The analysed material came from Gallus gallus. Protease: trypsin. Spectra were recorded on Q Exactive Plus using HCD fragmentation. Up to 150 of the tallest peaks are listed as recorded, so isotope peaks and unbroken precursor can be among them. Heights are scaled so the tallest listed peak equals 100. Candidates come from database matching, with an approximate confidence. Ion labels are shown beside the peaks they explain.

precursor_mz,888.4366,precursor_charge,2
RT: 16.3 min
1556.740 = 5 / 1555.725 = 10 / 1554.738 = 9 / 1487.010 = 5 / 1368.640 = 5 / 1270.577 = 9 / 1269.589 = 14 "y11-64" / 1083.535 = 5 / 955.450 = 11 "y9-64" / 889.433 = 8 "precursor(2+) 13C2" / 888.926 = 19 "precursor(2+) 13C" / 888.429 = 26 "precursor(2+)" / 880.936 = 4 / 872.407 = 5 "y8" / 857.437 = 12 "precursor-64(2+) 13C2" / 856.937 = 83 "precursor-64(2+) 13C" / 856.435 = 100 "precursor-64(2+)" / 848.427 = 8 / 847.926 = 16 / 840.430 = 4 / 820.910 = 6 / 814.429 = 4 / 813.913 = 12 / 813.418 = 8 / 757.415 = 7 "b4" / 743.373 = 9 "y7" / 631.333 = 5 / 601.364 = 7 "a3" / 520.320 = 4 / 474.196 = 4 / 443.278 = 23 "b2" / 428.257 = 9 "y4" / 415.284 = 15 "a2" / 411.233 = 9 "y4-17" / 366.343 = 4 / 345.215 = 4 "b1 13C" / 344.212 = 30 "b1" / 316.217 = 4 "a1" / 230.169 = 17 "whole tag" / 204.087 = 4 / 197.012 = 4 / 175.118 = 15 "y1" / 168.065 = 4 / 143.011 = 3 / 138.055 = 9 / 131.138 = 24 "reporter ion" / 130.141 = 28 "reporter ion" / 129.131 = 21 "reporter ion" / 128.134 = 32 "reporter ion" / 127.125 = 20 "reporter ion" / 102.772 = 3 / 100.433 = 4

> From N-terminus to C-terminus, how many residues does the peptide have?
It contains 13 residues.

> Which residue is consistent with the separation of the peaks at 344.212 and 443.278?
Observed 99.066, residue mass 99.068, matched to valine (V).

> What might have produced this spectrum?
1. [TMT6plex]-NVWQM[Oxidation]ESNNPGVR, secure